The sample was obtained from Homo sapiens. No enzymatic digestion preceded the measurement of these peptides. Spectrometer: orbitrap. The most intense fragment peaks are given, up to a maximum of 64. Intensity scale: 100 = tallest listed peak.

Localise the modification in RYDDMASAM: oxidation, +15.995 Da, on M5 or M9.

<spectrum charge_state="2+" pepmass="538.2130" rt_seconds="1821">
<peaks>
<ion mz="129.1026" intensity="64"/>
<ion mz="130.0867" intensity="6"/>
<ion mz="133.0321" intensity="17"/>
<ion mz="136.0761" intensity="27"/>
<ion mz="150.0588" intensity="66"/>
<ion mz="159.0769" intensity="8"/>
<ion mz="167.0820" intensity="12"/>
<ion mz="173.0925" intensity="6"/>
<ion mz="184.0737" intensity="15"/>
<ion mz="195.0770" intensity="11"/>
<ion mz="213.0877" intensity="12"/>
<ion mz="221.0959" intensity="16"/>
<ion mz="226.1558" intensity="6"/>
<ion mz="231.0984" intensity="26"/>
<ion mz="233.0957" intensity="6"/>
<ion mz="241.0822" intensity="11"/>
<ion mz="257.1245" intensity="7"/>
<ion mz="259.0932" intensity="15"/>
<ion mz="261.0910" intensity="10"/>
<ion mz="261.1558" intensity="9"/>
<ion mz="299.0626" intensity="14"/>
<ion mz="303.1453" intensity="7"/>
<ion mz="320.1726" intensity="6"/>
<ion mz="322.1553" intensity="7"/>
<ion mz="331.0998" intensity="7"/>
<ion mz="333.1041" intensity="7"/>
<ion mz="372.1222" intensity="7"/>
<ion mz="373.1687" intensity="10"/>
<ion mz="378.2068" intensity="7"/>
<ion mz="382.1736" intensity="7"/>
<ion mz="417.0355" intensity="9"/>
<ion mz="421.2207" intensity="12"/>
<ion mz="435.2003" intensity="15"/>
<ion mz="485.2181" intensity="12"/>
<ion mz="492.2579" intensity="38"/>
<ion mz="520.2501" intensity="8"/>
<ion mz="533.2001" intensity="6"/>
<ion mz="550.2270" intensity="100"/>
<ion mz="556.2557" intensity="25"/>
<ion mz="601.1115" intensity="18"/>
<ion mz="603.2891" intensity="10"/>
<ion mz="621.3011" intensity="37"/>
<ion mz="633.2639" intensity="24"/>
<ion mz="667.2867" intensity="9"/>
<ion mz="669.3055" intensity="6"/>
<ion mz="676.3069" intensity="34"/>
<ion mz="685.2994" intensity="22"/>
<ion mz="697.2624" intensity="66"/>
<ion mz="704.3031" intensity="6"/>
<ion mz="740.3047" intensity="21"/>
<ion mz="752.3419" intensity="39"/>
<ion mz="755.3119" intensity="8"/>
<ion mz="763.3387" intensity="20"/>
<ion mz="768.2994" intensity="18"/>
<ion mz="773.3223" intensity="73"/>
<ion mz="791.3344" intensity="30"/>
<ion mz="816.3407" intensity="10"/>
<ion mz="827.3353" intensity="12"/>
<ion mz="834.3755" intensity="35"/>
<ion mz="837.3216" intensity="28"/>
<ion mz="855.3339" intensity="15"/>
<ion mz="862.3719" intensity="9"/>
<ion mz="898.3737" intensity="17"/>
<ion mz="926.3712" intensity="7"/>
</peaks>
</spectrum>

y1 at 150.0588, b5 at 697.2624 and b6 at 768.2994 will fit M5 but will not fit M9. The modified site is M5, giving RYDDM(+15.99)ASAM.

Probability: 99%
Explained peaks:
136.08	imm(Y)
150.06	y1
221.10	y2
303.15	b2-NH3
320.17	b2
435.20	b3
533.20	b4-NH3
550.23	b4
633.26	b5-CH4SO
697.26	b5
704.30	b6-CH4SO
740.30	a6
768.30	b6
791.33	b7-CH4SO
827.34	a7
837.32	b7-H2O
855.33	b7
862.37	b8-CH4SO
898.37	a8
926.37	b8